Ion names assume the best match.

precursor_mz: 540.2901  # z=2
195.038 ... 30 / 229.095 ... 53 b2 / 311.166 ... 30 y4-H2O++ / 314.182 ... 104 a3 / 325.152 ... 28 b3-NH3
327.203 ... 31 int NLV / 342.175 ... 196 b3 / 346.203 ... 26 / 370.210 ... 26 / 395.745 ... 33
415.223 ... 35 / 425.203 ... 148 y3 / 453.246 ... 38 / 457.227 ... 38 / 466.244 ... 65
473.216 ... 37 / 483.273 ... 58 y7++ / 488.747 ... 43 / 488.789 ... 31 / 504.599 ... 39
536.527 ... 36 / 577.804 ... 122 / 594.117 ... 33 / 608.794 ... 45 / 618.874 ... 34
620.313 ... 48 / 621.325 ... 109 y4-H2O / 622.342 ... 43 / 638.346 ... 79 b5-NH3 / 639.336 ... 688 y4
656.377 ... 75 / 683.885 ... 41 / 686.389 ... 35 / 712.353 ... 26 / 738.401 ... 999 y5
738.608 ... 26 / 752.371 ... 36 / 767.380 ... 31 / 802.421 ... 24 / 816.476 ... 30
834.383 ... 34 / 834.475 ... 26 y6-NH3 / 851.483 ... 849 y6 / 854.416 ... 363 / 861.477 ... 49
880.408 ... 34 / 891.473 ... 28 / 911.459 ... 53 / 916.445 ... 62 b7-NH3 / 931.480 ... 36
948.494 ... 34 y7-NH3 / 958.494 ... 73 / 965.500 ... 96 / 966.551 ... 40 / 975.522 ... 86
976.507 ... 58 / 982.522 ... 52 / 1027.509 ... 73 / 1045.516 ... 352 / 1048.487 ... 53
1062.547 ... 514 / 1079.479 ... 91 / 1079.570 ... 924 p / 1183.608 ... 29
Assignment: NNLVK(+86.04)YDK
Reliability: very likely
Runners-up: none close
Precursor error: -0.2 ppm; Matched intensity: 58%; Backbone bonds with an ion: 5 of 7; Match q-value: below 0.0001; Precursor neutral mass: 1078.566 Da

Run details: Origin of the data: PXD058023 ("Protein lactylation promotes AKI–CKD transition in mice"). Material from Mus musculus was analysed. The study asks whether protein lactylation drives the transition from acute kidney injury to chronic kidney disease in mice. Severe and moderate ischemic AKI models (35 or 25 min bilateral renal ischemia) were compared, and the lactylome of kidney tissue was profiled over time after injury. Protease for the digest: trypsin. The instrument was timsTOF Pro. Fragment peaks have been charge-reduced to 1+ wherever their charge could be determined.